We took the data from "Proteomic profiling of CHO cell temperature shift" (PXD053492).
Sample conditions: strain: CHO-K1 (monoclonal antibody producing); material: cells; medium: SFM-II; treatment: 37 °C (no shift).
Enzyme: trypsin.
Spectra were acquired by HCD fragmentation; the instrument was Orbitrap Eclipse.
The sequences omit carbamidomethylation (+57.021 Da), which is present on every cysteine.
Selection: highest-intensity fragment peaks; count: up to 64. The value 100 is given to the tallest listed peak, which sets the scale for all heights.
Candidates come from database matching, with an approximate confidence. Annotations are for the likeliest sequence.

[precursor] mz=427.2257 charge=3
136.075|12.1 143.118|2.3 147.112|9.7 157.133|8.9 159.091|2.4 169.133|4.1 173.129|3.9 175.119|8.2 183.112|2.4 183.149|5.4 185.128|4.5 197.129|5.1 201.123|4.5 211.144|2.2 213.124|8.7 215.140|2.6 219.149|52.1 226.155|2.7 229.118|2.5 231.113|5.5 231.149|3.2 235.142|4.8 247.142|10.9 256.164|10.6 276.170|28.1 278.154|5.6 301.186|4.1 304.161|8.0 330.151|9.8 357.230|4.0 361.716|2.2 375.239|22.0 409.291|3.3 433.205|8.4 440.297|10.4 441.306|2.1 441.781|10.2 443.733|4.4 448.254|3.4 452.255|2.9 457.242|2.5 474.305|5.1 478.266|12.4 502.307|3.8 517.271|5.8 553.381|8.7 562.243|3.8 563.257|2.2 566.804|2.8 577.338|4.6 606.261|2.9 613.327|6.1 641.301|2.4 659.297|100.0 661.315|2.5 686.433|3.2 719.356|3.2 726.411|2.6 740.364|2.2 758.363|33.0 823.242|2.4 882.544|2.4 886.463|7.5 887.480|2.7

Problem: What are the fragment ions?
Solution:
y1 +R 175.119
y2 +E 304.161
y3 +E 433.205
y4 +E 562.243
y5 +P 659.297
y5^2+ 330.151
y6 +V 758.363
y7 +K 886.463
y7^2+ 443.733
y8^2+ +F 517.271
y9^2+ +V 566.804
b2 +FV 247.142
y5-18 641.301
y6-18 740.364
a2 219.149
VP-28 internal 169.133
VP internal 197.129
FK internal 276.170
VFK internal 375.239
VFKV internal 474.305

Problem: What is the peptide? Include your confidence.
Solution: FVFKVPEEER, confident, 99%
Further peaks fit a co-eluting peptide: RILGLLDTHLK, 3+, precursor 426.93. Ions: y1 147.112, b4 440.297, b5 553.381, y5 613.327, y6 726.411, b8 882.544